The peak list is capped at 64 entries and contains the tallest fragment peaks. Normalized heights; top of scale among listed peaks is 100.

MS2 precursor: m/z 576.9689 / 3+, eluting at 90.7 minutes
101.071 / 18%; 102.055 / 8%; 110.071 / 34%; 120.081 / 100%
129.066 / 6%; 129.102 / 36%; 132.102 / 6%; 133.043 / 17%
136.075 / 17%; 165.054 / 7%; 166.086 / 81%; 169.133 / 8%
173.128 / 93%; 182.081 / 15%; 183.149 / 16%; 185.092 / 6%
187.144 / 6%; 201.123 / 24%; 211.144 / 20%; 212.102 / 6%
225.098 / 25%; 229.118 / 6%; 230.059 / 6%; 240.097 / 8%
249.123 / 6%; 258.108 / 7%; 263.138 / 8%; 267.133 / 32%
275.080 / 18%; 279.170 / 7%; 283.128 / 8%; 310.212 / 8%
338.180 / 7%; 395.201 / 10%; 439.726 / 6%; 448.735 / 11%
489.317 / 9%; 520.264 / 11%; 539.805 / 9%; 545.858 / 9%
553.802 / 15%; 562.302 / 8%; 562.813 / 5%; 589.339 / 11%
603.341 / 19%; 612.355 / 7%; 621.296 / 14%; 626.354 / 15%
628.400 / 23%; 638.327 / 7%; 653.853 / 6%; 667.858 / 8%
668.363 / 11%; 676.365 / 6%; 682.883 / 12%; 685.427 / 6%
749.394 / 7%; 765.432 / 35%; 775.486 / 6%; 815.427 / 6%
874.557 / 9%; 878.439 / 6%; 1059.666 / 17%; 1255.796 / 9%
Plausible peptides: {"HSLGPEKFPLVEQTF": "99%"}
Formula: C81H121N19O23
Calculated mass: 1727.8883 Da
Error: -2.0 ppm
Explained intensity: 43%
Bonds covered: 11 of 14
Protein match: Synapsin-3 (SYN3, O14994)
Protein positions: 216-230
Protein's organism: Homo sapiens
Residues the ladder does not order: H1-S2, P5-E6, P9-L10
Explained peaks: 101.07 -> Q immonium | 102.06 -> E immonium | 110.07 -> H immonium | 120.08 -> F immonium | 166.09 -> y(1)+ | 225.10 -> b(2)+ | 249.12 -> y(2)-H2O+ | 267.13 -> y(2)+ | 310.21 -> int. PLV | 338.18 -> b(3)+ | 395.20 -> b(4)+ | 439.73 -> b(8)-H2O++ | 448.74 -> b(8)++ | 553.80 -> b(10)++ | 603.34 -> b(11)++ | 621.30 -> b(6)+ | 667.86 -> b(12)++ | 668.36 -> int. PLVEQT | 749.39 -> b(7)+ | 815.43 -> y(7)-H2O+ | 878.44 -> b(8)-H2O+

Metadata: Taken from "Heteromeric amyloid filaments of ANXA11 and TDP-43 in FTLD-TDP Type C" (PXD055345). Organism of origin: Homo sapiens. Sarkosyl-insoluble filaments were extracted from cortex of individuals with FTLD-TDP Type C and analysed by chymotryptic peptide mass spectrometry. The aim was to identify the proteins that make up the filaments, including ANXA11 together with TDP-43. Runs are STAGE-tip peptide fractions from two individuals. Sample details: material: prefrontal cortex, sarkosyl-insoluble filament extract; clinical group: FTLD-TDP type C; extract: sarkosyl-insoluble, chymotrypsin digest; fraction: 4. The digestion used chymotrypsin. Fragmentation: HCD; instrument: Q Exactive Plus.